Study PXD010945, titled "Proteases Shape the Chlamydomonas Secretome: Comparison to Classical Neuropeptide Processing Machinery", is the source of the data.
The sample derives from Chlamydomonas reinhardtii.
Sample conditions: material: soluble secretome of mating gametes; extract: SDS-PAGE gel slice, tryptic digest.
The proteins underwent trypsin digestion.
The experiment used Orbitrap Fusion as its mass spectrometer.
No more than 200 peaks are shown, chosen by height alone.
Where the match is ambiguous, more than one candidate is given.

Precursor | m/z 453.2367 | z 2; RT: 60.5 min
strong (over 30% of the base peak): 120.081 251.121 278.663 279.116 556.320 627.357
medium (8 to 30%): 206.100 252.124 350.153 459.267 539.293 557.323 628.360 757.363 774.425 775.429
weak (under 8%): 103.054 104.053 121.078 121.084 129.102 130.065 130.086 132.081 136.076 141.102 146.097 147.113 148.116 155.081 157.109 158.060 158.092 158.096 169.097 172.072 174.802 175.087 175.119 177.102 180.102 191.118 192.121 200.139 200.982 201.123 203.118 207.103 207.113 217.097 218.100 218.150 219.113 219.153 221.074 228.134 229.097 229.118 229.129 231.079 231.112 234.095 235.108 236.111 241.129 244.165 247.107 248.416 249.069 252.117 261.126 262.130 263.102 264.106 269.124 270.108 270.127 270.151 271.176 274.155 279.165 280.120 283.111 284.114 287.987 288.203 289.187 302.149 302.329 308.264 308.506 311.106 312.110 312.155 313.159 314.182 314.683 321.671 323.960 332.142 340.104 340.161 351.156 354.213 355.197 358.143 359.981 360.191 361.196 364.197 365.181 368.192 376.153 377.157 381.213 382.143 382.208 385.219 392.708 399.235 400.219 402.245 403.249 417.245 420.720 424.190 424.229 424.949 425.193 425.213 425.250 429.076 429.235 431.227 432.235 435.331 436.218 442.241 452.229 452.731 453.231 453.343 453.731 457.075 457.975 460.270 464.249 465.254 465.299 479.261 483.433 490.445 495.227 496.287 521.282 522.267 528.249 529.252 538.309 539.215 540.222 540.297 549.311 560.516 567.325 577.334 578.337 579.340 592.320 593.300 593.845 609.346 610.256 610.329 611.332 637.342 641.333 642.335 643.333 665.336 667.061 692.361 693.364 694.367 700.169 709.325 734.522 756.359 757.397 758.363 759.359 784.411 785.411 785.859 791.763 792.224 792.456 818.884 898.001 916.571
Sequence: MFAPGNLR
P(correct): 99%
Monoisotopic mass: 904.4589 Da
Backbone bonds with an ion: 7 of 7
Interpreted peaks:
175.119 → y1 +R
288.203 → y2 +L
402.245 → y3 +N
459.267 → y4 +G
556.320 → y5 +P
278.663 → y5^2+
627.357 → y6 +A
314.182 → y6^2+
774.425 → y7 +F
279.116 → b2 +MF
350.153 → b3 +A
157.109 → y1-18
158.092 → y1-17
271.176 → y2-17
385.219 → y3-17
442.241 → y4-17
539.293 → y5-17
270.151 → y5-17^2+
610.329 → y6-17
757.397 → y7-17
332.142 → b3-18
251.121 → a2
141.102 → internal-AP-28
155.081 → internal-PG
169.097 → internal-AP
172.072 → internal-GN
191.118 → internal-FA-28
200.139 → internal-NL-28
219.113 → internal-FA
228.134 → internal-NL
269.124 → internal-PGN
340.161 → internal-APGN
382.208 → internal-PGNL
104.053 → M immonium
120.081 → F immonium
121.084 → F immonium isotope
192.121 → internal-FA-28 isotope
252.124 → a2 isotope
270.127 → internal-PGN isotope
279.165 → y5^2+ isotope
280.120 → b2 isotope
314.683 → y6^2+ isotope
351.156 → b3 isotope
403.249 → y3 isotope
460.270 → y4 isotope
540.297 → y5-17 isotope
557.323 → y5 isotope
611.332 → y6-17 isotope
628.360 → y6 isotope
775.429 → y7 isotope